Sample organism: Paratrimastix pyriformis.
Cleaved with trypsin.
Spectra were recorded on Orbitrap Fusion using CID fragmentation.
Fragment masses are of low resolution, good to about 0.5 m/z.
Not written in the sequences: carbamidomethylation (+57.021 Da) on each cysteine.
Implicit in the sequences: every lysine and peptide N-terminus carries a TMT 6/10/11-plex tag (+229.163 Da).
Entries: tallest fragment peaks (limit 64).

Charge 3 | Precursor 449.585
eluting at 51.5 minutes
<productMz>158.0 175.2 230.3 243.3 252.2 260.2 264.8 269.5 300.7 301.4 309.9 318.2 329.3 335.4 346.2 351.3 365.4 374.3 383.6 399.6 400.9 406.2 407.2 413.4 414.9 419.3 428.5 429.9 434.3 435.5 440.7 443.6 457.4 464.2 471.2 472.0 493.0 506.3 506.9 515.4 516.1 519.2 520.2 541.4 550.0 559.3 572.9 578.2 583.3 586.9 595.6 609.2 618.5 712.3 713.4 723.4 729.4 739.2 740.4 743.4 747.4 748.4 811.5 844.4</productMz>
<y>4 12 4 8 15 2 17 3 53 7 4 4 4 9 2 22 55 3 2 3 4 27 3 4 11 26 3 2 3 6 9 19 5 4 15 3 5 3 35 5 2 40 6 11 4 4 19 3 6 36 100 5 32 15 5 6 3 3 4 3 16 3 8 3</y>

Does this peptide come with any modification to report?
No modification to report.

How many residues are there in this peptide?
A total of 9 residues.

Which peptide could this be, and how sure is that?
VRDEVLACR (0.99)

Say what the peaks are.
y1 175.2; b2(2+) 243.3; y4(2+) 260.2; b3(2+) 300.7; y5(2+) 309.9; b1 329.3; b4(2+) 365.4; y6(2+) 374.3; y3 406.2; y3 isotope 407.2; b5(2+) 414.9; precursor-H2O(3+) 443.6; a2 457.4; b6(2+) 471.2; b7(2+) 506.9; y4 519.2; y4 isotope 520.2; b8(2+) 586.9; y5 618.5; y6 747.4; y6 isotope 748.4; b5-NH3 811.5; y7-H2O 844.4

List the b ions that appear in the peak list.
b1, b2, b3, b4, b5, b6, b7 and b8.

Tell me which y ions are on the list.
y1, y3, y4, y5 and y6.

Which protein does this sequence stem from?
Plant auxin-responsive GH3 (PAPYR_1799, A0ABQ8UTE5), residues 543 to 551.